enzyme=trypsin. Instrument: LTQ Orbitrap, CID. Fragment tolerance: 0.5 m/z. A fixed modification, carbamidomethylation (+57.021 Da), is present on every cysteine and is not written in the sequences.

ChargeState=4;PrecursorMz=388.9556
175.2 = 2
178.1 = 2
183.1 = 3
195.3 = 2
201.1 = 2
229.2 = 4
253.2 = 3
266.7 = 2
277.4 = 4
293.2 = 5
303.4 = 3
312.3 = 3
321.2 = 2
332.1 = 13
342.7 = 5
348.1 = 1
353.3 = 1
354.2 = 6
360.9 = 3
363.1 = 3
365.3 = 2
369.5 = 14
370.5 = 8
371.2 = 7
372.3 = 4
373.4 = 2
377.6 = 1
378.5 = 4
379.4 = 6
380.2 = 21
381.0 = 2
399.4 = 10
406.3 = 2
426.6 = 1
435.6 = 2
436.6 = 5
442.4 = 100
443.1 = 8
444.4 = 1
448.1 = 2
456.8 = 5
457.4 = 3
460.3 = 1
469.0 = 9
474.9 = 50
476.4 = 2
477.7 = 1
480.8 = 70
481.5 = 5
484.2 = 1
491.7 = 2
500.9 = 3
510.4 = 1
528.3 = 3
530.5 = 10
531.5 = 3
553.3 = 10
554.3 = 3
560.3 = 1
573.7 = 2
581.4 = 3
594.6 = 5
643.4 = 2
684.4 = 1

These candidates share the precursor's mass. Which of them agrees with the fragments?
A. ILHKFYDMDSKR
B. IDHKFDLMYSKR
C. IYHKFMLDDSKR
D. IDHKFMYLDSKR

(B)
Counting the matched b and y ions gives 11 for A, 22 for B, 10 for C and 14 for D.

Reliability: 99%
Annotation:
201.1 → a2
229.2 → b2
399.4 → y6^2+
442.4 → y10^3+
456.8 → y7^2+
480.8 → y11^3+
500.9 → b8^2+
530.5 → y8^2+
553.3 → y4
554.3 → y4 isotope